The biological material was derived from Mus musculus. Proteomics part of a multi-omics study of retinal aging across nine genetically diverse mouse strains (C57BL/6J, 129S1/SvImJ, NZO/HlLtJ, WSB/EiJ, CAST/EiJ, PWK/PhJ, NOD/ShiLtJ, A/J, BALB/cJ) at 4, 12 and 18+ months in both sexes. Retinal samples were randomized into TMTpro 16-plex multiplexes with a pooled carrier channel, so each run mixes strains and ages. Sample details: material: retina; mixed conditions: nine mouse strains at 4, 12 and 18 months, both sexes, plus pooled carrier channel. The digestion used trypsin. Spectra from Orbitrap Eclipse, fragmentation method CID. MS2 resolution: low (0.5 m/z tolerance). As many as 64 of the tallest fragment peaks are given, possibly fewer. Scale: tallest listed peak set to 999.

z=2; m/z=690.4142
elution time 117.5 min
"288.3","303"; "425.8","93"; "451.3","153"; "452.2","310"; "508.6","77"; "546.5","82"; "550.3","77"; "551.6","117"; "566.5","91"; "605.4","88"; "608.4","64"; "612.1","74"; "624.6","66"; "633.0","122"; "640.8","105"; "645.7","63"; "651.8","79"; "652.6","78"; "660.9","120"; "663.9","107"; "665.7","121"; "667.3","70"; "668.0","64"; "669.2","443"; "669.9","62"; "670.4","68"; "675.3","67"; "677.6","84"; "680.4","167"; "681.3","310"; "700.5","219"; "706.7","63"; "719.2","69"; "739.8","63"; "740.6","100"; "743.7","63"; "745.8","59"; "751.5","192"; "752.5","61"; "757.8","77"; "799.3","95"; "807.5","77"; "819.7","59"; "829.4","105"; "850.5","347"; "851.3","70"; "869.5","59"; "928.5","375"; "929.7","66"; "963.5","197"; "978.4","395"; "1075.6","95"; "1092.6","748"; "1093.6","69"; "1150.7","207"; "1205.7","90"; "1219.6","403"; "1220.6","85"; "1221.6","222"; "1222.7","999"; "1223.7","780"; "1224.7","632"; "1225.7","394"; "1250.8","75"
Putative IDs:
1) (tmtpro)-FVEAVLELR, probability 0.99
Modifications: a TMTpro tag on the N-terminus
Elemental formula: C58[13C]7H107N13[15N]2O17
Source protein: Core histone macro-H2A.1 (Macroh2a1, Q9QZQ8)
Species: Mus musculus
Measured neutral mass: 1378.814 Da
Termini: one end was not made by the enzyme
Order taken from the database: none
Peak assignments:
y2 288.3
b1 452.2
b3 680.4
precursor-H2O++ 681.3
y6 700.5
b4 751.5
b4 13C 752.5
y7 829.4
b5 850.5
b5 13C 851.3
y8 928.5
b6 963.5
b7 1092.6
b7 13C 1093.6
b8 1205.7